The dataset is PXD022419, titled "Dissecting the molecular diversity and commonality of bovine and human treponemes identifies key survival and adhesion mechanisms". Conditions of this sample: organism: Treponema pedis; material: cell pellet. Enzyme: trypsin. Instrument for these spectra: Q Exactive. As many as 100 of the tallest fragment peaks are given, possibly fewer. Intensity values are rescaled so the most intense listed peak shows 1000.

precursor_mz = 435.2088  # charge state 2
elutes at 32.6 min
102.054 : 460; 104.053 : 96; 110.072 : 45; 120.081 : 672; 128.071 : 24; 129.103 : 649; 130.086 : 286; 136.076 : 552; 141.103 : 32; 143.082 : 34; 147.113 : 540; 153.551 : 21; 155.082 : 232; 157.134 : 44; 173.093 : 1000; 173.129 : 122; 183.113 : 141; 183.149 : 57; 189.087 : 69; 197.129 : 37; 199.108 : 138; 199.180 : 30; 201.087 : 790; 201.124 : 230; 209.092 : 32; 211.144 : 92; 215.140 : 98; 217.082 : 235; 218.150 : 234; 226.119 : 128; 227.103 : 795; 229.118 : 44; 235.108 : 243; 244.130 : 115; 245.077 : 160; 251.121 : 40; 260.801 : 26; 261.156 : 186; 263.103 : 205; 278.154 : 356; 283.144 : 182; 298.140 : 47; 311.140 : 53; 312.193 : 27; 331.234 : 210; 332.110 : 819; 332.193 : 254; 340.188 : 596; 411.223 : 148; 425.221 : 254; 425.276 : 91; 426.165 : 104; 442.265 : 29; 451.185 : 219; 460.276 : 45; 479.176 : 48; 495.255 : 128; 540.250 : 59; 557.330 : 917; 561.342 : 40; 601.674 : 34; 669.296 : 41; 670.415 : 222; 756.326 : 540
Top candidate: ISEDFMK
Assignment confidence: 99%
Modifications: none
Precursor mass error: +3.4 ppm
Share of listed intensity explained: 37%
Bonds covered: 6 of 6
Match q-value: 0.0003
Order not shown by the fragments: none
What each peak is:
* 102.054 = imm(E)
* 104.053 = imm(M)
* 120.081 = imm(F)
* 129.103 = y1-H2O
* 130.086 = y1-NH3
* 147.113 = y1
* 173.129 = a2
* 183.113 = b2-H2O
* 201.124 = b2
* 278.154 = y2
* 332.110 = internal SED
* 425.221 = y3
* 479.176 = internal SEDF
* 540.250 = y4
* 669.296 = y5
* 756.326 = y6
Probably co-isolated: AELPEIAK [z=2] - b2 201.087, y2 218.150, y3 331.234, b4 411.223, y4 460.276, y5 557.330, y6 670.415